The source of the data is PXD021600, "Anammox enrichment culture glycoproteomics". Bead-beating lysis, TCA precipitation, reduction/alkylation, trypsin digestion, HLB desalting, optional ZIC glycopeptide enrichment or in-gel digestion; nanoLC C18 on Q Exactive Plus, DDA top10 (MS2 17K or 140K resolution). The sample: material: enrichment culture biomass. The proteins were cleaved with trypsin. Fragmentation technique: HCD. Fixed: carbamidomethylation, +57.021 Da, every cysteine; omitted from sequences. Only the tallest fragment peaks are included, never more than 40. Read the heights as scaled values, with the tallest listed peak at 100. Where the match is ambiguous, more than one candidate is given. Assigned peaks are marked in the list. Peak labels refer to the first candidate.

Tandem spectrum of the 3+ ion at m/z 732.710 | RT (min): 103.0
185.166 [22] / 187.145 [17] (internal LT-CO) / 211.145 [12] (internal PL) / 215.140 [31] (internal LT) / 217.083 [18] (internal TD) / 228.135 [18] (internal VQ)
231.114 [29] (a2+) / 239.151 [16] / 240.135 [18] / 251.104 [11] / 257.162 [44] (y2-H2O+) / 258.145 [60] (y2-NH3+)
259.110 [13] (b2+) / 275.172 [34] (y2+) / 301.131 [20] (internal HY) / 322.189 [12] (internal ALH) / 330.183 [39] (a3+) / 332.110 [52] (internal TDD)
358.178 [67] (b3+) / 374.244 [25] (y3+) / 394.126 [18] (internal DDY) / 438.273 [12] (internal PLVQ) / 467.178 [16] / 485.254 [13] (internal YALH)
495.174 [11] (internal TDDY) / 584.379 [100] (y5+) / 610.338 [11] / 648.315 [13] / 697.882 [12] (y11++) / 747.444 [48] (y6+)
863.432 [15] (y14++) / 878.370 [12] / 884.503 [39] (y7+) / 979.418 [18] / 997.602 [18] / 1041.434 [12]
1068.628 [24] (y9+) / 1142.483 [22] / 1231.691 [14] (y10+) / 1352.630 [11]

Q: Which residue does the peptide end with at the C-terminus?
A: K, that is, lysine.

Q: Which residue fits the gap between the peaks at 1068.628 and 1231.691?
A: The difference is 163.063, which corresponds to tyrosine (Y), residue mass 163.063.

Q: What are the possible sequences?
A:
* (pyro)-QFVLTDDYYALHYPLVQK	0.99

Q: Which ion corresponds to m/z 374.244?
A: Assignment for m/z 374.244: y3+, i.e. the last 3 residues (VQK), charge 1+.

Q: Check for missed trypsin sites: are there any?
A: There are none.

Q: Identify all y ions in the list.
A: y2, y3, y5, y6, y7, y9, y10, y11 and y14.